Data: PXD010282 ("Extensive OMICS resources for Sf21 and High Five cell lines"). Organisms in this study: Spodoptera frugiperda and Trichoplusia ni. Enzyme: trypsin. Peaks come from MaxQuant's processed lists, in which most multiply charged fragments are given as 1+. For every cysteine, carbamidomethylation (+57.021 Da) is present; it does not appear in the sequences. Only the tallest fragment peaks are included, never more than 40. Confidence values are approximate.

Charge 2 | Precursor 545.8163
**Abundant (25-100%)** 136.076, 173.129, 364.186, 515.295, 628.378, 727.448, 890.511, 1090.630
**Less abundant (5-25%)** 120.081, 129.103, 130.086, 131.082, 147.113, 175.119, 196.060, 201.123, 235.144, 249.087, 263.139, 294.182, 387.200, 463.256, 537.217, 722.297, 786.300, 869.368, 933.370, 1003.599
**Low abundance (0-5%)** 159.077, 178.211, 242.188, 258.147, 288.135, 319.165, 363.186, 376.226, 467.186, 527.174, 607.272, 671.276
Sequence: SLYVLKPDR (near certain)
Mods: none
Elemental formula: C50H83N13O14
Intensity explained: 75%
Bond coverage: 7 of 8
Organism: Trichoplusia ni
Observed mass: 1089.618 Da
Residues whose order the peaks leave open: P7-D8
Fragment ions: 136.076 (imm. Y), 173.129 (a2), 175.119 (y1), 201.123 (b2), 235.144 (int. YV-CO), 242.188 (int. LK), 263.139 (int. YV), 364.186 (b3), 376.226 (int. LYV), 387.200 (y3), 463.256 (b4), 515.295 (y4), 628.378 (y5), 727.448 (y6), 890.511 (y7), 1003.599 (y8), 1090.630 (precursor)